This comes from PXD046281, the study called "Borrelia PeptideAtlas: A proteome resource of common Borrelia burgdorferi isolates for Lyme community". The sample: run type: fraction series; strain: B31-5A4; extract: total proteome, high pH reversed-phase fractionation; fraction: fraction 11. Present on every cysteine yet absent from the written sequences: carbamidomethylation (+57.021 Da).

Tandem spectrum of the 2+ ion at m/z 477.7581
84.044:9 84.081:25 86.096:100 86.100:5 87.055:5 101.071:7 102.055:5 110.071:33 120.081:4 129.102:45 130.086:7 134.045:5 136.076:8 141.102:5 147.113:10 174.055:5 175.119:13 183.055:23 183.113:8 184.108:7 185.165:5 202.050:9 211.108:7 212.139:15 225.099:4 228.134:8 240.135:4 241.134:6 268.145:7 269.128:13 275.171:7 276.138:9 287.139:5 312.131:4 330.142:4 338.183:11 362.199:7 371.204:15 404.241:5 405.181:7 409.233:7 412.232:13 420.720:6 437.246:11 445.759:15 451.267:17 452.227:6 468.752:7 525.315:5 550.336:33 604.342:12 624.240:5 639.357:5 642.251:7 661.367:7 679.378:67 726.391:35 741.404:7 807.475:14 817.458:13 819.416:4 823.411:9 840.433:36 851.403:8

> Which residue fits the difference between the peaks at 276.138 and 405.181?
Gap of 129.043 observed, consistent with residue mass 129.043 for glutamate (E).

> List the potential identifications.
M[Oxidation]KEVIYR [firm, 99%]

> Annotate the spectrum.
- Imm-E-H2O, 84.044
- Imm-K-NH3, 84.081
- Imm-L/I, 86.096
- Imm-E, 102.055
- Imm-Y, 136.076
- y_1, 175.119
- b_2-CH4SO, 212.139
- b_2, 276.138
- y_2, 338.183
- y_6^2, 404.241
- b_3, 405.181
- prec-CH4SO^2, 445.759
- y_3, 451.267
- prec-H2O^2, 468.752
- y_4, 550.336
- y_5-H2O, 661.367
- y_5, 679.378
- y_6, 807.475

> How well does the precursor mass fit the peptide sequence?
Referenced to the computed m/z of 477.7575, the error is +1.3 ppm.

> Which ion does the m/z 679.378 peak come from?
m/z: 679.378 | Ion: y_5 | Description: the last 5 residues (EVIYR), charge 1+